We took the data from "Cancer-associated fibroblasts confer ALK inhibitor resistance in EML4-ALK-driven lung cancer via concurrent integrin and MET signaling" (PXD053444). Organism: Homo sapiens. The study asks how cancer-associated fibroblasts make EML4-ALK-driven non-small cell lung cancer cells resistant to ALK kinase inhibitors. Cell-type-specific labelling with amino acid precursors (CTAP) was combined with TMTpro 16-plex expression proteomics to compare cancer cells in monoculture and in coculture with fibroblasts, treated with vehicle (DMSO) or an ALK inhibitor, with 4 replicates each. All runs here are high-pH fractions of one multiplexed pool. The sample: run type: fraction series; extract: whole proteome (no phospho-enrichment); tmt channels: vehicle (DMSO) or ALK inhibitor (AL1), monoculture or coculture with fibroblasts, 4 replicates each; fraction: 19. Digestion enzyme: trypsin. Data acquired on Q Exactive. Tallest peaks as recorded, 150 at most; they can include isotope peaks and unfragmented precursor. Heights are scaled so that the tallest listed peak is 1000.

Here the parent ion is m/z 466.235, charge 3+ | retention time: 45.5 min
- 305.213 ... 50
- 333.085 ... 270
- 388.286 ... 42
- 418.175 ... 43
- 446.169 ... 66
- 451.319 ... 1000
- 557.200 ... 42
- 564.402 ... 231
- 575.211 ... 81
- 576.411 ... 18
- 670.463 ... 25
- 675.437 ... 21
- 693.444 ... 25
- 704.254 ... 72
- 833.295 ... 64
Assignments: intact tag (305.21), b3 (333.09), a4 (418.18), b4 (446.17), y1 (451.32), b5-H2O (557.20), y2 (564.40), b5 (575.21), y3-H2O (675.44), y3 (693.44), b6 (704.25), b7 (833.30)
Best candidate: C[Carbamidomethyl]GDLEEELK[TMTpro]
ID confidence: 0.99
Competing matches: nothing close
Molecular formula: C52[13C]7H98N12[15N]2O22S
Bonds covered: 6 of 8
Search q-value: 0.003